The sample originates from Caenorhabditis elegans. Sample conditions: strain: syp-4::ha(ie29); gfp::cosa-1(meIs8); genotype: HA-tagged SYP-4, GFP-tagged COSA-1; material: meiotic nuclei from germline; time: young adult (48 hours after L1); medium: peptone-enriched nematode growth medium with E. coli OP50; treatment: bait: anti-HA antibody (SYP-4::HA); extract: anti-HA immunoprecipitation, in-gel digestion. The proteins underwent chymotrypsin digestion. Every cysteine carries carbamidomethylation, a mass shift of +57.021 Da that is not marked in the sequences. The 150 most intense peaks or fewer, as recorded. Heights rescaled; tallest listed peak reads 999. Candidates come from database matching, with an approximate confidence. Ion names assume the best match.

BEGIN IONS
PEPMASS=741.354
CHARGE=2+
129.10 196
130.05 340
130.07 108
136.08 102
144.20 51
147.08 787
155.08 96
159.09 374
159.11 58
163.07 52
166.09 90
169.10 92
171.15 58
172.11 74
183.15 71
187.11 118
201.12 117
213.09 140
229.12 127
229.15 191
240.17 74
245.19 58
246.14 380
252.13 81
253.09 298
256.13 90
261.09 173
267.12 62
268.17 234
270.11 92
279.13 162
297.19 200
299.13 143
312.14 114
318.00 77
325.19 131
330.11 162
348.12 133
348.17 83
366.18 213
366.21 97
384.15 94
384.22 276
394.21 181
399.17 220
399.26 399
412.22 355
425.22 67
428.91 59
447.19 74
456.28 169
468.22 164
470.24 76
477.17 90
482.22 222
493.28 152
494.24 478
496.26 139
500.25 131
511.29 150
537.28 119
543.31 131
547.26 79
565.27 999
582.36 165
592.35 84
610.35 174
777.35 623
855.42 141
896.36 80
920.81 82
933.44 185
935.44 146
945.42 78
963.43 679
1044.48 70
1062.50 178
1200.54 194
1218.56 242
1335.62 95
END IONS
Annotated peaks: b5 = 565.27, y1 = 147.08, b8 = 963.43, b7 = 777.35, b4 = 494.24, y2 = 246.14, imm. W = 159.09, y1-NH3 = 130.05, b2 = 253.09, b11-H2O = 1218.56, b8 2+ = 482.22, internal PDW = 399.17, b3 = 366.18, b9 = 1062.50, a8 = 935.44, internal PD = 213.09, y2-NH3 = 229.12, a5 = 537.28, internal VS = 187.11, internal AP = 169.10, b3-H2O = 348.17, b5-H2O = 547.26, b8-H2O = 945.42, b9-H2O = 1044.48, internal VS-CO = 159.11
Likeliest peptide: HDIQAPDWVSSVQ 99%
Mods: none; Theoretical neutral mass: 1480.6947 Da; Bond coverage: 9 of 12; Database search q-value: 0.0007; Source protein: Ribosome biogenesis protein WDR12 homolog (wdr-12, P91343); Cleavage: one end was not made by the enzyme; Stretches of unproven order: H1-D2, P6-D7